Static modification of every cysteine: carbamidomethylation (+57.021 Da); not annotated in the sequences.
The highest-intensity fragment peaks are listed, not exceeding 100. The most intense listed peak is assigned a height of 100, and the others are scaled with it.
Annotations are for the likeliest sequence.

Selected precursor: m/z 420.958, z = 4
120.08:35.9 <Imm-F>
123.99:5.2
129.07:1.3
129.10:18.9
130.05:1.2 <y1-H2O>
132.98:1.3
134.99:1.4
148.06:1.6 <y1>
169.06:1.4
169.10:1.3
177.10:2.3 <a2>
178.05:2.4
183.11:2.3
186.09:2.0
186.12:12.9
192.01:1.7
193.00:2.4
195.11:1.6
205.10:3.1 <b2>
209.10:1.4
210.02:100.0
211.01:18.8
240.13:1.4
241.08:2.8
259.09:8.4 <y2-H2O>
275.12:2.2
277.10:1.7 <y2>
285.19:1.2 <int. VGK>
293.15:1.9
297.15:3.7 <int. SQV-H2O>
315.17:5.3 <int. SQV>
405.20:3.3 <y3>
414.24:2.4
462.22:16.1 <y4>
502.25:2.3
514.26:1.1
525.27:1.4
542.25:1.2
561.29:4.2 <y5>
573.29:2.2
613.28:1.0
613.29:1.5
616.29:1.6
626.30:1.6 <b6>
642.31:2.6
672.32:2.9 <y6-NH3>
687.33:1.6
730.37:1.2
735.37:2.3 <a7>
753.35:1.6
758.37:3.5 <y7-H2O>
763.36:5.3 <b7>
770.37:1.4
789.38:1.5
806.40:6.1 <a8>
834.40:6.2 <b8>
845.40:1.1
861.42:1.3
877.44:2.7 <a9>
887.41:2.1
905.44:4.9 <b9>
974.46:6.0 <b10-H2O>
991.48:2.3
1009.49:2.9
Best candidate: FGQGVHHAASQVGKEE
Assignment confidence: 99%
Modified residues: none; Theoretical neutral mass: 1679.8016 Da; Cleavages seen: 10 of 15; From protein: Suprabasin (SBSN, Q6UWP8); Position in protein: 386-401; Protein's organism: Homo sapiens

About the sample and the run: This one is from Homo sapiens. Sample conditions: material: eccrine sweat; clinical group: healthy. Digestion was done with trypsin. Recorded on Q Exactive Plus. Fragments with a clear isotope pattern were recalculated as singly charged ions.